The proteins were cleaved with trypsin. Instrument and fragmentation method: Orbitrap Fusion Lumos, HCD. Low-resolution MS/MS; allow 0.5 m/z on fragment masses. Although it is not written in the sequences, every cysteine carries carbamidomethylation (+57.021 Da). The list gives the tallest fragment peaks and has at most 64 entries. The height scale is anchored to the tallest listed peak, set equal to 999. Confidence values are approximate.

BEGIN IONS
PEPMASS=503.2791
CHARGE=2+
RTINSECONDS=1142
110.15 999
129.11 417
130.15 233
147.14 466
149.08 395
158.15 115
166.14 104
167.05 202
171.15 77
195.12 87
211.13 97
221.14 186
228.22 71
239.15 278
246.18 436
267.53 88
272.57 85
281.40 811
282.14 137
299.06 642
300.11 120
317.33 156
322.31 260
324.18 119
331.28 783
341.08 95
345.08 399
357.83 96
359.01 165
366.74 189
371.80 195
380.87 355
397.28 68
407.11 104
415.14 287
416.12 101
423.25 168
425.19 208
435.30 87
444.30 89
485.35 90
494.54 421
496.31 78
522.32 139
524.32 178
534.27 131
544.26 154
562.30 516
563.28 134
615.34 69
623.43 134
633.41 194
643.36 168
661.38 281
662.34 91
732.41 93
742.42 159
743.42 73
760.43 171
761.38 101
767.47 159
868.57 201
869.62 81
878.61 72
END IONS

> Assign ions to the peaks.
- y1+ +K, 147.14
- y2+ +V, 246.18
- y3+ +V, 345.08
- y4+ +V, 444.30
- y7+ +GEH, 767.47
- y8+ +T, 868.57
- b2+ +HT, 239.15
- b4+ +GE, 425.19
- b5+ +H, 562.30
- b6+ +V, 661.38
- b6++, 331.28
- b7+ +V, 760.43
- b7++, 380.87
- y1-H2O+, 129.11
- y2-H2O+, 228.22
- b2-H2O+, 221.14
- b4-H2O+, 407.11
- b5-H2O+, 544.26
- b6-H2O+, 643.36
- b7-H2O+, 742.42
- a2+, 211.13
- a4+, 397.28
- a5+, 534.27
- a7+, 732.41
- precursor-H2O++, 494.54
- b5+ M+1, 563.28
- b6+ M+1, 662.34
- b7+ M+1, 761.38
- y8+ M+1, 869.62

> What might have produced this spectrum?
HTGEHVVVK (confident, 99%)

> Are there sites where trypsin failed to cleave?
There are none.

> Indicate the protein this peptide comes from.
Protein kinase domain-containing protein (Tb10.6k15.1800, Q38AA0), residues 189 to 197.

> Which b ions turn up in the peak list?
b2, b4, b5, b6 and b7.